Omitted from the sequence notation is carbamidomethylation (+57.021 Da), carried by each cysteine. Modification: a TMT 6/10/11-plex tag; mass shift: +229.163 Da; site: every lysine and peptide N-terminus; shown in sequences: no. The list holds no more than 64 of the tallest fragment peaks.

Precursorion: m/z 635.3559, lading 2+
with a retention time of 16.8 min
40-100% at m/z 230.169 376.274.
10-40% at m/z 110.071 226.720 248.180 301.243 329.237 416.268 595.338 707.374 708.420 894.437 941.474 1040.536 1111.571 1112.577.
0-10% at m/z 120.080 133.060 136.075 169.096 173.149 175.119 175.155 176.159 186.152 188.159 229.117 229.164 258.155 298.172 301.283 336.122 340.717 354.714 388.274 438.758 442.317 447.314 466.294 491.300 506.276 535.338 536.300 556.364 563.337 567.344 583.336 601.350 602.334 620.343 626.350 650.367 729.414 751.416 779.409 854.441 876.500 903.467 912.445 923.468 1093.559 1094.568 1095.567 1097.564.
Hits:
* VSFSEDK (confidence 0.99)
PTMs: only the fixed ones
Elemental formula: C51[13C]8H94N10[15N]2O18
Error: -3.6 ppm
Intensity explained: 55%
Bonds covered: 6 of 6
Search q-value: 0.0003
Precursor neutral mass: 1268.697 Da
Assigned peaks:
| m/z | ion |
|---|---|
| 120.080 | Imm-F |
| 230.169 | whole tag |
| 301.243 | a(1) |
| 329.237 | b(1) |
| 376.274 | y(1) |
| 388.274 | a(2) |
| 416.268 | b(2) |
| 491.300 | y(2) |
| 535.338 | a(3) |
| 563.337 | b(3) |
| 602.334 | y(3)-H2O |
| 620.343 | y(3) |
| 626.350 | p-H2O²⁺ |
| 650.367 | b(4) |
| 707.374 | y(4) |
| 751.416 | a(5) |
| 779.409 | b(5) |
| 854.441 | y(5) |
| 894.437 | b(6) |
| 923.468 | y(6)-H2O |
| 941.474 | y(6) |

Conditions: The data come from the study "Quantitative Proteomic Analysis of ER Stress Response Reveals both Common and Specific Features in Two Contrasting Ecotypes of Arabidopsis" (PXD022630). Sample source (organism): Arabidopsis thaliana. Experimental condition: material: whole seedlings. The peptides result from digestion with trypsin. Fragmentation by HCD; spectra measured on Q Exactive.